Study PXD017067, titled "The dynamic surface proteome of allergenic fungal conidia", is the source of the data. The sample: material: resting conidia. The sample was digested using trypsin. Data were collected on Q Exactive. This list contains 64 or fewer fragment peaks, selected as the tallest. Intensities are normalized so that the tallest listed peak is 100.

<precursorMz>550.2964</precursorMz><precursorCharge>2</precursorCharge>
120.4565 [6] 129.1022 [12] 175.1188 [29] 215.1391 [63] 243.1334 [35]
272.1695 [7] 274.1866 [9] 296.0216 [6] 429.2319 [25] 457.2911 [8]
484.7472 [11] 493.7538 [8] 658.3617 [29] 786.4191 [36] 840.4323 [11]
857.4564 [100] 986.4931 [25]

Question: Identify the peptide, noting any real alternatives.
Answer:
1. IEAGASNGPKR - 99%

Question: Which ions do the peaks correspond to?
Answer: 175.1188 is y1, 215.1391 is a2, 243.1334 is b2, 429.2319 is y9++, 457.2911 is y4, 484.7472 is y10-H2O++, 493.7538 is y10++, 658.3617 is y6, 786.4191 is y8, 840.4323 is y9-NH3, 857.4564 is y9, 986.4931 is y10

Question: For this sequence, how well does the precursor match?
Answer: With a calculated m/z of 550.2964, the error comes to +0.1 ppm.

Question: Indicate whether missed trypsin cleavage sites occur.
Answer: 1 skipped, after K10.

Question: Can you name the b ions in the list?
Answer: b2.

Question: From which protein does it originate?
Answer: Exo-beta-1,3-glucanase, putative (AFUA_3G07520, Q4WWY2, Aspergillus fumigatus), residues 136 to 146.